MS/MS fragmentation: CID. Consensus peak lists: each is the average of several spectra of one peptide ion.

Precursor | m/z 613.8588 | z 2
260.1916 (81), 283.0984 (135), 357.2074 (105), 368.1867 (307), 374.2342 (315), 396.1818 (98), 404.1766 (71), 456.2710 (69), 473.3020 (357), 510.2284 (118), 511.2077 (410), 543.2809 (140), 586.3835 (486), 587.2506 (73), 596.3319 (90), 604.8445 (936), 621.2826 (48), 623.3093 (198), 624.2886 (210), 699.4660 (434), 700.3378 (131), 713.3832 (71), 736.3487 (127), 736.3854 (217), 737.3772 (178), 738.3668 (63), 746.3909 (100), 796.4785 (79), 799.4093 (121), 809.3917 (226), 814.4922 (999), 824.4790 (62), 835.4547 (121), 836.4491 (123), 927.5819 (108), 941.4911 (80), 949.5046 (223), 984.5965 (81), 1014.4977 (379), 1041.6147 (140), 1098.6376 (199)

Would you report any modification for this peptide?
No modification to report.

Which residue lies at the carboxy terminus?
Lysine [K].

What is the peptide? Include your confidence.
QGGGIDLLVNLK (prob. 0.99)

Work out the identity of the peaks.
260.1916 → y2
283.0984 → b4-NH3
357.2074 → y3-NH3
374.2342 → y3
396.1818 → b5-NH3
456.2710 → y4-NH3
473.3020 → y4
510.2284 → b6-H2O
511.2077 → b6-NH3
586.3835 → y5
604.8445 → p-H2O++
623.3093 → b7-H2O
624.2886 → b7-NH3
699.4660 → y6
736.3854 → b8-H2O
737.3772 → b8-NH3
796.4785 → y7-H2O
814.4922 → y7
835.4547 → b9-H2O
836.4491 → b9-H2O 13C
927.5819 → y8
949.5046 → b10-H2O
984.5965 → y9
1041.6147 → y10
1098.6376 → y11

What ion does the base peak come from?
The ion observed at m/z 814.4922 is y7. It represents the last 7 residues (DLLVNLK), charge 1+.